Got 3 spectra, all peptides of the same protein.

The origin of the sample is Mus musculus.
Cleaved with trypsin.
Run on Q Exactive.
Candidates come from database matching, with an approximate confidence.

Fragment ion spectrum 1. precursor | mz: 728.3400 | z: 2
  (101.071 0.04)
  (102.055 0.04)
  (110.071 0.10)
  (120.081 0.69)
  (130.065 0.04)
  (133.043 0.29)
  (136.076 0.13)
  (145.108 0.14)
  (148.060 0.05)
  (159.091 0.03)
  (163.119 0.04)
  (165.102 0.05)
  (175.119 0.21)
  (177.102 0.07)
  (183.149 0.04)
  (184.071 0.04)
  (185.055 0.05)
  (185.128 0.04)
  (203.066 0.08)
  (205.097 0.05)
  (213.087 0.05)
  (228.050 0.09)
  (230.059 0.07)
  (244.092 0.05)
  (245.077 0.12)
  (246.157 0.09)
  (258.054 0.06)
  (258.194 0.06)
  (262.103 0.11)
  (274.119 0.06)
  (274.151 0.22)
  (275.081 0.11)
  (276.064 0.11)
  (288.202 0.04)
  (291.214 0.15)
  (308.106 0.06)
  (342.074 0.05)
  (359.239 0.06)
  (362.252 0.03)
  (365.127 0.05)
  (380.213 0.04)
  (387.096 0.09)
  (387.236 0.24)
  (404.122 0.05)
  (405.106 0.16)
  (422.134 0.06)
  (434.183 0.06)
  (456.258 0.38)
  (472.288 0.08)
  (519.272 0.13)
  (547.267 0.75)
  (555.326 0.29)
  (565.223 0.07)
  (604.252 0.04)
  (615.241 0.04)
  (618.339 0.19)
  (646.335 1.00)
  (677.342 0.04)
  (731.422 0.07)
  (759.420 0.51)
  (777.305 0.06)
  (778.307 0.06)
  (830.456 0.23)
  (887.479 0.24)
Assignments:
  646.335 b4
  547.267 b3
  120.081 Imm-F
  759.420 b5
  133.043 Imm-C(cam)
  887.479 b7
  387.236 b2
  830.456 b6
  274.151 b1
  618.339 a4
  405.106 y3-NH3
  145.108 whole tag
  519.272 a3
  245.077 y2-NH3
  262.103 y2
  275.081 internal C(+57.02)N
  246.157 a1
  177.102 internal GF-CO
  731.422 a5
  359.239 a2
  308.106 internal FC(+57.02)
  422.134 y3
  244.092 y2-H2O
  148.060 y1
  404.122 y3-H2O
  205.097 internal GF
  365.127 internal GFC(+57.02)
  102.055 Imm-E
  185.128 internal LA
Interpretation: (+144.10)-EIC(+57.02)VLAGFC(+57.02)NE
Match confidence: 99%

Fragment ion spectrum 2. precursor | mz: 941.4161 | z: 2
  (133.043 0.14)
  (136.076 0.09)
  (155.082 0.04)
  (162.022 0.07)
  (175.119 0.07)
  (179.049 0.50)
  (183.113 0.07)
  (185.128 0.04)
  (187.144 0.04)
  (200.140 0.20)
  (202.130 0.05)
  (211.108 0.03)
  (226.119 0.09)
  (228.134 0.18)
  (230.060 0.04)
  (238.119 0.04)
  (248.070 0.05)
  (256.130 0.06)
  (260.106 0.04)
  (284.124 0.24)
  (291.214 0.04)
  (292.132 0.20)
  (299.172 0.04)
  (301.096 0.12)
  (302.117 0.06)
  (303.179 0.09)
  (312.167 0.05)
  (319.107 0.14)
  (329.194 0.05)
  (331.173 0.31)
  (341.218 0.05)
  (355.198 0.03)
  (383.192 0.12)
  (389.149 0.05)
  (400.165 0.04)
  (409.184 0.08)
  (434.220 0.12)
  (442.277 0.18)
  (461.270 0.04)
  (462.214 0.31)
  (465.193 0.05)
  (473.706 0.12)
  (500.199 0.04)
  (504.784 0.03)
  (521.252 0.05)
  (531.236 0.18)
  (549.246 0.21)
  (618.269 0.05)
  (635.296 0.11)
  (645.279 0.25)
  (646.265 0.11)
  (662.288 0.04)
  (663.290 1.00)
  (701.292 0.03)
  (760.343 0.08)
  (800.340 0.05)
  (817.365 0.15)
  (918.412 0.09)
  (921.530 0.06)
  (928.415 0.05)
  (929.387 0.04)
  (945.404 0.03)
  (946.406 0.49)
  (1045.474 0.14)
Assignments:
  663.290 b5
  179.049 y1
  946.406 b8
  331.173 b2
  462.214 b3
  645.279 b5-H2O
  284.124 internal PGE
  549.246 b4
  200.140 internal LN-CO
  292.132 y2
  228.134 internal LN
  531.236 b4-H2O
  817.365 b7
  133.043 Imm-C(cam)
  319.107 internal C(+57.02)SA
  1045.474 b9
  383.192 internal PGEV
  301.096 internal C(+57.02)SA-H2O
  434.220 a3
  635.296 a5
  646.265 b5-NH3
  918.412 y8-H2O
  303.179 a2
  760.343 b6
  202.130 b1
  800.340 b7-NH3
  521.252 a4
  389.149 y3-NH3
  248.070 internal C(+57.02)S
  341.218 internal LNL
  230.060 internal C(+57.02)S-H2O
  929.387 b8-NH3
  299.172 internal ALN
  155.082 internal PG
  260.106 internal VC(+57.02)
  185.128 internal AL
Interpretation: (+144.10)-GEMSNPGEVC(+57.02)SALNLC(+57.02)
Match confidence: 99%

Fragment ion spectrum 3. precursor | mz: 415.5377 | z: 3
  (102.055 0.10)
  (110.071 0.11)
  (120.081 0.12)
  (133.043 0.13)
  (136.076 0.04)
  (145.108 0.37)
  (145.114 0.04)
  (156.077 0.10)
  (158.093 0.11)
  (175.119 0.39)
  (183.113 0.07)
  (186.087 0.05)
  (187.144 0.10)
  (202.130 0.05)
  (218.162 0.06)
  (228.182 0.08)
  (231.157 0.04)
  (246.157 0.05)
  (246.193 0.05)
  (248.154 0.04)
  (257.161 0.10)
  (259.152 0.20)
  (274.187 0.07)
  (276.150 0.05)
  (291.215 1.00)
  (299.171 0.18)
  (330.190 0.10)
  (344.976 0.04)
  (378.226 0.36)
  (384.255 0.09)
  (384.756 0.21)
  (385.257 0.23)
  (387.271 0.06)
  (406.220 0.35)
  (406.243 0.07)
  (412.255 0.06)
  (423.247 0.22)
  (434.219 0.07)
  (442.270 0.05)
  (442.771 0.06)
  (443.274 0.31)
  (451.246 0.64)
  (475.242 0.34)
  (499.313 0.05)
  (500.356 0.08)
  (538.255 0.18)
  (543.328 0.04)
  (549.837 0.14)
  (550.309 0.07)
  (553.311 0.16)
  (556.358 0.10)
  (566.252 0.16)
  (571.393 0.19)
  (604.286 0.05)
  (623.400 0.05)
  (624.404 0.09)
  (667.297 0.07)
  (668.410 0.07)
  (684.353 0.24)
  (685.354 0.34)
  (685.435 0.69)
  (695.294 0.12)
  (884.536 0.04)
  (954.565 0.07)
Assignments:
  291.215 y1
  451.246 y2
  145.108 whole tag
  378.226 a3
  406.220 b3
  259.152 b2
  538.255 a4
  566.252 b4
  133.043 Imm-C(cam)
  120.081 Imm-F
  695.294 b5
  102.055 Imm-E
  434.219 y2-NH3
  550.309 y3
  274.187 y1-NH3
  667.297 a5
  202.130 b1
  231.157 a2
Interpretation: (+144.10)-GGFC(+57.02)EVC(+57.02)K(+144.10)
Match confidence: 99%

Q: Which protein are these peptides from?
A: Prosaposin (Psap, Q61207).

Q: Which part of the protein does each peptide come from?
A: GEMSNPGEVCSALNLC (123-138), EICVLAGFCNE (265-275), GGFCEVCK (439-446).

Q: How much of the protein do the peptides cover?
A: Of the 557 residues in the protein, the peptides cover 35, or 6%.